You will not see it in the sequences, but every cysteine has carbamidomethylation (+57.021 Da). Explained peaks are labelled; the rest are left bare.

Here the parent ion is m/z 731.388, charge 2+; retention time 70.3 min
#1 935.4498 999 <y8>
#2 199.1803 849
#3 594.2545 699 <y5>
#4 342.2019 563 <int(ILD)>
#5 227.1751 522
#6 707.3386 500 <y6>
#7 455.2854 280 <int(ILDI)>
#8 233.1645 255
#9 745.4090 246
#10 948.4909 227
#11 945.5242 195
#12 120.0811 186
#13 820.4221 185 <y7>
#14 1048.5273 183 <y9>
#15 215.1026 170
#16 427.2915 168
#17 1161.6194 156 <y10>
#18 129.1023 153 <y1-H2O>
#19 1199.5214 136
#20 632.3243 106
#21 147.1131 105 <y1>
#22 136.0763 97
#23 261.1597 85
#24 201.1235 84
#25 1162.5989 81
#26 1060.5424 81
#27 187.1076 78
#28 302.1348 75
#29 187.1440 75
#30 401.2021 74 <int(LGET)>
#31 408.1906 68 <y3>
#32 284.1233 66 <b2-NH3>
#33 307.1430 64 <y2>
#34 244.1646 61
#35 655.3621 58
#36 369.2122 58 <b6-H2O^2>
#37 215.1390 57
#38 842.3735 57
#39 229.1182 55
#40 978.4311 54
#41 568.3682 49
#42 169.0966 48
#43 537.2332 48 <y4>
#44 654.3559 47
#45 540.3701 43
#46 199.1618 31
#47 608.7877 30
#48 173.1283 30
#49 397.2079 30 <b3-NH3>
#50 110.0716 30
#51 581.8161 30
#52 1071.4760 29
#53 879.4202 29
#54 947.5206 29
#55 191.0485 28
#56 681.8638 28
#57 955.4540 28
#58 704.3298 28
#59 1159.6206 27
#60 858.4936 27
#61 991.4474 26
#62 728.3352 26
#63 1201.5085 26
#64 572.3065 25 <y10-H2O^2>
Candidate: (+43.01)-EKILDILGETCK (85%)
Molecular formula: C62H108N16O22S; Intensity explained: 47%; Backbone bonds with an ion: 10 of 11; Measured neutral mass: 1460.761 Da; Order taken from the database: E1-K2

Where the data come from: The sample derives from Homo sapiens. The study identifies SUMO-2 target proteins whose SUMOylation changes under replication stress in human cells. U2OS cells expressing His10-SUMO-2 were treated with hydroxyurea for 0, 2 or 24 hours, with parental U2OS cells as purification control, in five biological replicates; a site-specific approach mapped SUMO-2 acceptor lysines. Conditions of this sample: strain: U2OS; treatment: untreated; time: 0 h; extract: His10-SUMO-2 conjugate purification (denaturing). Peptide fragmentation: HCD.